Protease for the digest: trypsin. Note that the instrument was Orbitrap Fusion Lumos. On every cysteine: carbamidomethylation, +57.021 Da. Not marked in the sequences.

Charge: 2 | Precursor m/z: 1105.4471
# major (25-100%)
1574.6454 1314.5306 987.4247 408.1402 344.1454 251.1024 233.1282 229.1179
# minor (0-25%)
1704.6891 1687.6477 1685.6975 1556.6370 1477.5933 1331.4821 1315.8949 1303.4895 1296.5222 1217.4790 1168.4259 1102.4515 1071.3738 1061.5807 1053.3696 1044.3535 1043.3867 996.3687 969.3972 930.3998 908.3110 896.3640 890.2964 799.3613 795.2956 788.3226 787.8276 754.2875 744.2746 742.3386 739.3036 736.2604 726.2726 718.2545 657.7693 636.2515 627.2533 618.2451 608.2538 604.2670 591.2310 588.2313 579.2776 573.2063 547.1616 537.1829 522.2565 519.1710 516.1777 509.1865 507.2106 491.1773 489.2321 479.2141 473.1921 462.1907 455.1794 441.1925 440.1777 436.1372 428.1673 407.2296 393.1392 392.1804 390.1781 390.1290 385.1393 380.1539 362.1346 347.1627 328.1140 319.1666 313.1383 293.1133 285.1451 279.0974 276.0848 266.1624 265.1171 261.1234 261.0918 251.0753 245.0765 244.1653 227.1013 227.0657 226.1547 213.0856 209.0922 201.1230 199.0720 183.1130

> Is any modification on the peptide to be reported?
The answer is no.

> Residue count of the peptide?
19 residues long.

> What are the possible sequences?
VEDYEPYPDDGMGYGDYPK
Conf.: very strong
Other candidates: -

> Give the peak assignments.
y12 at 1314.5306 | y14 at 1574.6454 | b3 at 344.1454 | y9 at 987.4247 | internal DY-CO at 251.1024 | internal PY-CO at 233.1282 | internal EDY at 408.1402 | b2 at 229.1179 | y2 at 244.1653 | internal YE at 293.1133 | y7 at 799.3613 | y10 at 1102.4515 | a4 at 479.2141 | internal PY at 261.1234 | internal DY at 279.0974 | a2 at 201.1230 | y3 at 407.2296 | internal EDYE at 537.1829 | y12++ at 657.7693 | b4 at 507.2106 | y5 at 579.2776 | y13 at 1477.5933 | internal ED at 245.0765 | y12-H2O at 1296.5222 | internal EDY-H2O at 390.1290 | y6 at 742.3386 | b5 at 636.2515 | y11 at 1217.4790 | internal PDD at 328.1140 | y8 at 930.3998 | y14-H2O at 1556.6370 | internal YE-CO at 265.1171 | internal PYPDD at 588.2313 | internal ED-H2O at 227.0657 | internal PDDGM at 516.1777 | y2-H2O at 226.1547 | y4 at 522.2565 | y14++ isotope at 788.3226 | a5 at 608.2538 | internal PD at 213.0856 | y14++ at 787.8276 | internal GYGD at 393.1392 | y13++ at 739.3036 | internal YPDD at 491.1773 | b7 at 896.3640 | internal EP-H2O at 209.0922 | b5-H2O at 618.2451 | internal EP at 227.1013

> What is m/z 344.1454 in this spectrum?
m/z 344.1454: b3, the first 3 residues (VED), charge 1+.

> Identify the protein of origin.
NADH dehydrogenase [ubiquinone] 1 beta subcomplex subunit 8, mitochondrial (NDUFB8, O95169), residues 59 to 77.

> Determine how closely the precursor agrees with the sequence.
The error is -1.7 ppm, given a calculated m/z of 1105.4490.